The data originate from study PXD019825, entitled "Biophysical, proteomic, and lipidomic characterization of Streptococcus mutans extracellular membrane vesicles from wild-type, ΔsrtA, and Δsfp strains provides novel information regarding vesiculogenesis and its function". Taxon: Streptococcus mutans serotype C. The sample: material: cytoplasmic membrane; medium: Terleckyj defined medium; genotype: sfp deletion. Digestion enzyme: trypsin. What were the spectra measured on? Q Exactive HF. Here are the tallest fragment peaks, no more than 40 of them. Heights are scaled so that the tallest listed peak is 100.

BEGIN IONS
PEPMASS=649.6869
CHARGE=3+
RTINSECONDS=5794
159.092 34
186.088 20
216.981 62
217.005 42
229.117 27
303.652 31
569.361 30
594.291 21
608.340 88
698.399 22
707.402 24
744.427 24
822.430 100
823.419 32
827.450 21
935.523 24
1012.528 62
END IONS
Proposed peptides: {"KLDLVEEGQLDVFNSLK": 0.90}
Mods: none
Calculated mass: 1946.0361 Da
Explained intensity: 63%
Source protein: Septation ring formation regulator EzrA (ezrA, Q8DTQ3)
Location: 394-410
Protein's organism: Streptococcus mutans
Neutral mass: 1946.039 Da
Order taken from the database: K1-V5, G8-Q9, F13-K17
Assigned peaks:
608.340,y(5)+
707.402,y(6)+
822.430,y(7)+
935.523,y(8)+
569.361,b(5)+
698.399,b(6)+
827.450,b(7)+
1012.528,b(9)+
186.088,internal-GQ
229.117,internal-LD